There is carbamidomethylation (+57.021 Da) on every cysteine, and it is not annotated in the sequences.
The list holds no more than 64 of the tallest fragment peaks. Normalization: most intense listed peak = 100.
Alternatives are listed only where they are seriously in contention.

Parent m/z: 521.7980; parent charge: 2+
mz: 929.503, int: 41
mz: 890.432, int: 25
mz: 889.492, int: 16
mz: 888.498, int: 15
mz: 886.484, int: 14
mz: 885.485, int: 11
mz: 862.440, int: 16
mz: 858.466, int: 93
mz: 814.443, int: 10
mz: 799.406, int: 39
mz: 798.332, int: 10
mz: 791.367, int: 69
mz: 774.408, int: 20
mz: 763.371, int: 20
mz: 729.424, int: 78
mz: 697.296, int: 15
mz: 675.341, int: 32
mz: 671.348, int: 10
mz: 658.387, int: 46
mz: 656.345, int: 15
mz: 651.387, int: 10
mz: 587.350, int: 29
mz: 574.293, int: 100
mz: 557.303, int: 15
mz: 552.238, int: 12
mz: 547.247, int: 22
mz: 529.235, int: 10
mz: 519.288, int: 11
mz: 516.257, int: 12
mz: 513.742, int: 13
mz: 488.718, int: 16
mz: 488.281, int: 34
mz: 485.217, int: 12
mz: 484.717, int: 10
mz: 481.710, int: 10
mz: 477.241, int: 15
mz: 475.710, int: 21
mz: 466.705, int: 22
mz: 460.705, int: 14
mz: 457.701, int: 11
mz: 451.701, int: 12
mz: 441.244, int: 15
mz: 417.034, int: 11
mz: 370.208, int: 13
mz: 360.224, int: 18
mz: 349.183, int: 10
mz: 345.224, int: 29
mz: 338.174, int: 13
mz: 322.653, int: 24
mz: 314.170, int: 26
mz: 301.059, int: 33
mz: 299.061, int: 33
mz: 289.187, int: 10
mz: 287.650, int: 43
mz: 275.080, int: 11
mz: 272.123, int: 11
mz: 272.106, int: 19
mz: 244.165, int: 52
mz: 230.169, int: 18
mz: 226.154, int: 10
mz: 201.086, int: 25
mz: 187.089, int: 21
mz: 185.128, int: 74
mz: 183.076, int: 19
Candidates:
1) LAEAAVQAAAK - 0.99
Modified residues: none
Explained intensity: 31%
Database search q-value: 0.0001
Neutral mass: 1041.581 Da
Residues the ladder does not order: A9-K11
What each peak is: y9 (858.466); y8 (729.424); b2 (185.128); y7 (658.387); y10 (929.503); y5 (488.281); y6 (587.350); b3 (314.170); y4 (360.224); int. AAVQ (370.208); int. AEA (272.123); y3 (289.187)

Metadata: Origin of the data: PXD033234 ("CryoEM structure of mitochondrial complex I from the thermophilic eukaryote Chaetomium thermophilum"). Organism(s): Thermochaetoides thermophila. Sample details: material: purified mitochondrial complex I. Cleavage enzyme: trypsin. Instrument: Orbitrap Fusion Lumos; fragmentation: HCD.